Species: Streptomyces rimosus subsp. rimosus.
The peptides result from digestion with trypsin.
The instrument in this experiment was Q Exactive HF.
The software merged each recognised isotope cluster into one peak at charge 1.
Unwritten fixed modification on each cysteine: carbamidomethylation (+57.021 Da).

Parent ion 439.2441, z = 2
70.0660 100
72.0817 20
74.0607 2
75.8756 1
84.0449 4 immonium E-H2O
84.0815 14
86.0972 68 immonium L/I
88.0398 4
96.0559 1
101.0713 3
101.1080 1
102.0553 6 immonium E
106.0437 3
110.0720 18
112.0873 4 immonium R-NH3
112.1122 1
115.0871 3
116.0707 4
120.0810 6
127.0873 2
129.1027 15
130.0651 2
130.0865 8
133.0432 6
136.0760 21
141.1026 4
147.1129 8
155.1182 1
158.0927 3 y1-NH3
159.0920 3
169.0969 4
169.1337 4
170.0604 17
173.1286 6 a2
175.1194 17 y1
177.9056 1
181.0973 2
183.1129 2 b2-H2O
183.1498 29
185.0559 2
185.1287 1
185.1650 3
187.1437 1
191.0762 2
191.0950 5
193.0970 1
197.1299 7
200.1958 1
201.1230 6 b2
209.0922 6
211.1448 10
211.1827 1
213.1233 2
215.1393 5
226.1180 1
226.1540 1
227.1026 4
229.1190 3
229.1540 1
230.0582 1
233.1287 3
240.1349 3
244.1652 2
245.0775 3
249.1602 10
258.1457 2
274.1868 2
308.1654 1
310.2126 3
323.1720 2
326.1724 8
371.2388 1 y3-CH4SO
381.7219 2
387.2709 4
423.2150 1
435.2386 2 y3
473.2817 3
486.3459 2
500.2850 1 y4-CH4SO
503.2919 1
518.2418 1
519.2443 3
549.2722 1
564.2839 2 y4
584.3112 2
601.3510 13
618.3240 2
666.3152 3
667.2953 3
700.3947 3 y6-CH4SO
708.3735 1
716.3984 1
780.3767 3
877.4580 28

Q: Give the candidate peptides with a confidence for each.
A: LSLELM[+15.9949]R
Est. probability: 85%

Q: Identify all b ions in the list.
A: b2.

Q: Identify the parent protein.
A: Adenylosuccinate lyase (purB, A0ABY3ZEC3), residues 118 to 124; the same sequence is also encoded elsewhere (other genes: 1).